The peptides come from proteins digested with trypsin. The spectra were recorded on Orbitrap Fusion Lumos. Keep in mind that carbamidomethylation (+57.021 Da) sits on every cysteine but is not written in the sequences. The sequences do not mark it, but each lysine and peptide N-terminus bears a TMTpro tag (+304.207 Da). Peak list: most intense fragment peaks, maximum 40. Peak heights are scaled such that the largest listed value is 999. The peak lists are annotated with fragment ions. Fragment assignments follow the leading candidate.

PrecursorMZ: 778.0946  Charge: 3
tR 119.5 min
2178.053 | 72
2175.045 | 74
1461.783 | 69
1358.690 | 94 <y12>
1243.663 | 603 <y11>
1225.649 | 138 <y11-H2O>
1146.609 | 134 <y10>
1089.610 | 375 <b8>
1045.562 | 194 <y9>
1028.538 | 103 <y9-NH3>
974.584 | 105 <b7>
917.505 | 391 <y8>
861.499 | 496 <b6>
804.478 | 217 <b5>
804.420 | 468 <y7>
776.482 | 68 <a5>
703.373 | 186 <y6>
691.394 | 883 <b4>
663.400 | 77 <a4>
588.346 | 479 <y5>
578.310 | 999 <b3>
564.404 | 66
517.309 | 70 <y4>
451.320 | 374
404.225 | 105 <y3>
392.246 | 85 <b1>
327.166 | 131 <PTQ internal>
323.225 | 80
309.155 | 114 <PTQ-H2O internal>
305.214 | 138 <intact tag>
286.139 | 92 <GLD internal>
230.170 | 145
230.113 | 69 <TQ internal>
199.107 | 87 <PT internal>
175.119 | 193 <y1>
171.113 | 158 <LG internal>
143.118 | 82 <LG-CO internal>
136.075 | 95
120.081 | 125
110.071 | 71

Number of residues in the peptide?
The peptide has 19 residues.

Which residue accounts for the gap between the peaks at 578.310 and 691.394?
The residue mass of leucine or isoleucine (L/I) is 113.084, which matches the gap of 113.084.

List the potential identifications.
{"SADLLGLDPTQLTDALTQR": "99%"}

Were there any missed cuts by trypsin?
No site was missed.

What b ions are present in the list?
b1, b3, b4, b5, b6, b7 and b8.

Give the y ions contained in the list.
y1, y3, y4, y5, y6, y7, y8, y9, y10, y11 and y12.

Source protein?
Unconventional myosin-X (Myo10, F8VQB6), residues 358 to 376.